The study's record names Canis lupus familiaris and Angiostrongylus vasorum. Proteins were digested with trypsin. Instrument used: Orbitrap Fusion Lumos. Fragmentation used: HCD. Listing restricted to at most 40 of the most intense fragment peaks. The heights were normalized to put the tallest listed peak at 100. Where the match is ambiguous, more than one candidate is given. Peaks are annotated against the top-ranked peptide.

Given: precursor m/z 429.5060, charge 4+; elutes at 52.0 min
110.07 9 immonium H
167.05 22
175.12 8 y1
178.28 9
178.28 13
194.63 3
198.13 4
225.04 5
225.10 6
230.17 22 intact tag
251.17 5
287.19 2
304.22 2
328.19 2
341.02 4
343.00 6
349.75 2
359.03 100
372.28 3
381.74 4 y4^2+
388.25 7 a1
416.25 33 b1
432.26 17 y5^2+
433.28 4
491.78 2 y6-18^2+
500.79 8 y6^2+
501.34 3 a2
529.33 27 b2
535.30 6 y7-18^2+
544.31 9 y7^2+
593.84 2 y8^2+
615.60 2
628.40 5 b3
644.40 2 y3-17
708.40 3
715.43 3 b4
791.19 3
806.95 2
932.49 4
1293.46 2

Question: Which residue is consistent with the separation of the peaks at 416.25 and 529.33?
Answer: The residue matching the gap of 113.08 is leucine or isoleucine (L/I), residue mass 113.08.

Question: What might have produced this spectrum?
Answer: (tmt)-WIVSHTTK(tmt)ER (99%)

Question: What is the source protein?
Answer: C4a anaphylatoxin (LOC481722, A0A8P0PB17, Canis lupus), residues 1470 to 1479 (other genes whose proteins hold it: 1).

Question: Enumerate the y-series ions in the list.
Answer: y1, y4, y5, y6, y7 and y8.

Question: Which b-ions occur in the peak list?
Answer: b1, b2, b3 and b4.